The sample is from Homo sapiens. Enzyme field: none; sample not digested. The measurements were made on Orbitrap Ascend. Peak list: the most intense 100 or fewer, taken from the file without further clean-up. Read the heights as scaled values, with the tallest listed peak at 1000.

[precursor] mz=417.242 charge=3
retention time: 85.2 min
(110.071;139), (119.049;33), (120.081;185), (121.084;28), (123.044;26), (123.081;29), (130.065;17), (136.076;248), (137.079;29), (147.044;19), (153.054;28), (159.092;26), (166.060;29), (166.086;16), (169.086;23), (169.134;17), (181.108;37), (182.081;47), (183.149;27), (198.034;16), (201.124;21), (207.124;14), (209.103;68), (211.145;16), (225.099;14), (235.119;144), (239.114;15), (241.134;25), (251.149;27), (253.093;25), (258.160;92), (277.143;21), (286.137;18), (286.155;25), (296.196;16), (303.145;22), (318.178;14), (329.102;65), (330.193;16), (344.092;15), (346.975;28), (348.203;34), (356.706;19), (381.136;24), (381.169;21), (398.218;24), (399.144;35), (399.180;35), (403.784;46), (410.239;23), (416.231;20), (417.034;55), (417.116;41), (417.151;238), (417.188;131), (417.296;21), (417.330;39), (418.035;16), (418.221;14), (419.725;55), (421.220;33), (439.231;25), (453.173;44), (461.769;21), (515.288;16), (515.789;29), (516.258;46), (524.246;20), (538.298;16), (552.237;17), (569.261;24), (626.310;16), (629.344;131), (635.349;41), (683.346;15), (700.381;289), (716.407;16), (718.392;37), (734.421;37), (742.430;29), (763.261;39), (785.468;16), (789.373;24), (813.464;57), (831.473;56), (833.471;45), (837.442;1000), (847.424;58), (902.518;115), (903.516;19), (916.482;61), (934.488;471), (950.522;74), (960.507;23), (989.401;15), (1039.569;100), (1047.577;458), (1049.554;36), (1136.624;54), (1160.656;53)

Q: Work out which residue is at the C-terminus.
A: The residue is alanine (A).

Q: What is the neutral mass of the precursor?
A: 1248.704 Da, obtained as 3 × (m/z − 1.00728).

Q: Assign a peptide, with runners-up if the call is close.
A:
#1 LPHAIMRLDLA: 99%

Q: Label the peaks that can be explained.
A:
718.39: y6
831.47: y7
902.52: y8
1039.57: y9
1136.62: y10
211.15: b2
348.20: b3
410.24: b7^2
1047.58: b9
1160.66: b10
700.38: y6-H2O
813.46: y7-H2O
330.19: b3-H2O
515.29: b9-H2O^2
183.15: a2
516.26: int MRLD
110.07: H immonium
903.52: y8 iso1

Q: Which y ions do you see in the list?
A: y6, y7, y8, y9 and y10.

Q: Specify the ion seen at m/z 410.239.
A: The peak at m/z 410.239 belongs to b7^2, i.e. the first 7 residues (LPHAIMR), charge 2+.

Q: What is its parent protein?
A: Actin, alpha skeletal muscle (ACTA1, P68133), residues 173 to 183; the same sequence is also encoded elsewhere (other genes: 3).

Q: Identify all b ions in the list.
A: b2, b3, b7, b9 and b10.